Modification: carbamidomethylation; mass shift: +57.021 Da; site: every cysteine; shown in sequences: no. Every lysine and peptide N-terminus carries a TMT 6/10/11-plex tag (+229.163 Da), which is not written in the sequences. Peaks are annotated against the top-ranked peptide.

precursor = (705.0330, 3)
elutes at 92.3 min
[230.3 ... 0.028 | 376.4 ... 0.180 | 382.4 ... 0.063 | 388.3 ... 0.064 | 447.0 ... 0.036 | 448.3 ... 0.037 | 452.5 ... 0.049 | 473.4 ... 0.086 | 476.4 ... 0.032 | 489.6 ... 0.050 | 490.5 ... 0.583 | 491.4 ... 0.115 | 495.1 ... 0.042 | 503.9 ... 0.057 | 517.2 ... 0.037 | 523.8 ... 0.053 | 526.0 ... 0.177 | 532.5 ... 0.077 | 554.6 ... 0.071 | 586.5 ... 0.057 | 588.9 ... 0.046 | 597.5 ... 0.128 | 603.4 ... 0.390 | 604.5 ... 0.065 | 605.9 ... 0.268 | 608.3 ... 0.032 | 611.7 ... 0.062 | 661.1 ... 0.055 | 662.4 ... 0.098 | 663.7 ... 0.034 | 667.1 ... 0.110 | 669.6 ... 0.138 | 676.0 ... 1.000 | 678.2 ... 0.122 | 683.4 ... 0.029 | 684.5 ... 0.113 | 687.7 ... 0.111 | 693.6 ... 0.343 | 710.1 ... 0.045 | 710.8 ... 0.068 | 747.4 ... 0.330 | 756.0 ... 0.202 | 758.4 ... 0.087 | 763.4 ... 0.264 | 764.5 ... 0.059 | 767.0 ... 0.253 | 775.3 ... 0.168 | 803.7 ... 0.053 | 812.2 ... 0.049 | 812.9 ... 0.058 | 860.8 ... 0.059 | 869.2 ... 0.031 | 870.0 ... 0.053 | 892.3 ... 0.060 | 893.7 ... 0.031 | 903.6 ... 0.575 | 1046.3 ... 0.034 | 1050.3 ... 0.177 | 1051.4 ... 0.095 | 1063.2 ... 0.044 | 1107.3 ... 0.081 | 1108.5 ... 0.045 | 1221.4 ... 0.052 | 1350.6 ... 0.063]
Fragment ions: 376.4 -> y1 +K; 490.5 -> y2 +N; 603.4 -> y3 +L; 763.4 -> y4 +C; 382.4 -> y4^2; 892.3 -> y5 +E; 503.9 -> y6^2 +N; 532.5 -> y7^2 +G; 605.9 -> y8^2 +F; 669.6 -> y9^2 +Q; 476.4 -> b2 +VM[+15.9949]; 662.4 -> b4 +EG; 775.3 -> b5 +L; 903.6 -> b6 +Q; 526.0 -> b7^2 +F; 1350.6 -> b10 +GNE; 676.0 -> b10^2; 756.0 -> b11^2 +C; 473.4 -> y2-17; 586.5 -> y3-17; 667.1 -> b10-18^2; 448.3 -> a2; 491.4 -> y2 13C; 604.5 -> y3 13C; 764.5 -> y4 13C
Leading candidate: VM[+15.9949]EGLQFGNECLNK
Confidence: secure, 99%
Competing matches: none in contention
Modified residues: oxidation on M2 | Molecular formula: C85[13C]8H151N21[15N]2O28S2 | Calculated monoisotopic mass: 2112.0749 Da | Precursor error: +1.1 ppm | Explained intensity: 61% | Backbone bonds with an ion: 11 of 13 | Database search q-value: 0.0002 | Taxon: Homo sapiens | Neutral mass: 2112.077 Da

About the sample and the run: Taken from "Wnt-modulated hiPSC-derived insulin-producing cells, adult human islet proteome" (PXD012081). Organism: Homo sapiens. Conditions of this sample: run type: fraction series; material: hiPSC-derived pancreatic endocrine cells and adult pancreatic islets (mixed in TMT pool); extract: basic pH reversed-phase peptide fraction. Cleaved with trypsin. Instrument: Orbitrap Fusion (fragmentation by CID). Fragments were measured at unit resolution, so match them within 0.5 m/z.